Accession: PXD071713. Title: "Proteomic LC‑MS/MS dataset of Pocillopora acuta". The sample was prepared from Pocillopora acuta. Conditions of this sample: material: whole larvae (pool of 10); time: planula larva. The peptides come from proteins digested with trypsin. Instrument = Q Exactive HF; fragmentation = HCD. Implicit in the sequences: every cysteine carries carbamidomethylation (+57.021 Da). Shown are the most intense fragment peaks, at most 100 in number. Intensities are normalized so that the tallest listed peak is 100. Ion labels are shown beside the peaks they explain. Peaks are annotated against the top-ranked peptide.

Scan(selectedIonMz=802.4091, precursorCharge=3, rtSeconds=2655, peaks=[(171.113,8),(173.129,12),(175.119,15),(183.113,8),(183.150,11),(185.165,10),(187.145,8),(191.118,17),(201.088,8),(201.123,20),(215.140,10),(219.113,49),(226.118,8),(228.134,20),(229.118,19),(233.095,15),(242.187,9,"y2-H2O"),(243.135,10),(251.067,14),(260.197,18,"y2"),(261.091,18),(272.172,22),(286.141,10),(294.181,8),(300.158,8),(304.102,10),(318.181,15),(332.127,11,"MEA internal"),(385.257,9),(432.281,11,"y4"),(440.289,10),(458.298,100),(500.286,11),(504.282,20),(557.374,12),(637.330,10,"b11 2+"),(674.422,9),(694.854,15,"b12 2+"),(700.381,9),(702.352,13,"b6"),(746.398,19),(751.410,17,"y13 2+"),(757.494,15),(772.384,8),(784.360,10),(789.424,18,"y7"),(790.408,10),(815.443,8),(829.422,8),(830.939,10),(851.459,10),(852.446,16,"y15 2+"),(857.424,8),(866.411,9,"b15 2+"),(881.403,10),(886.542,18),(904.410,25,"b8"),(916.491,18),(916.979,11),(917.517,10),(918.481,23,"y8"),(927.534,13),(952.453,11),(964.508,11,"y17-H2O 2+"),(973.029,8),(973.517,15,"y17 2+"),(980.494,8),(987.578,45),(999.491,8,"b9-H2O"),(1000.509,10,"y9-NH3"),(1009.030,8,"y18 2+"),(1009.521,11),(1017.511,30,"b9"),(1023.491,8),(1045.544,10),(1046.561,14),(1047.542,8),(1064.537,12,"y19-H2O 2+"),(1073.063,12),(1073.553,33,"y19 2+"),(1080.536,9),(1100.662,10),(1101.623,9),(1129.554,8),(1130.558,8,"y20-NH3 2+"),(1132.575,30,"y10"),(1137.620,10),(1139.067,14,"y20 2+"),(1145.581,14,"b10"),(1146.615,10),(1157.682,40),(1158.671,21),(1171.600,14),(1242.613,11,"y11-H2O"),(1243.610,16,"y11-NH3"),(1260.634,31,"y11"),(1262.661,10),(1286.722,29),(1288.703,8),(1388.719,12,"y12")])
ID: KMEAEISDLKQDVEDLETALK, probability 99%
Calculated monoisotopic mass: 2404.2043 Da; Error: +0.5 ppm; Matched intensity: 31%; Backbone bonds with an ion: 15 of 20; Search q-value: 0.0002; From protein: Myosin motor domain-containing protein (pdam_00004233, A0A3M6UH47); Residues whose order the peaks leave open: E5-I6, S7-D8, L16-E17, T18-A19, L20-K21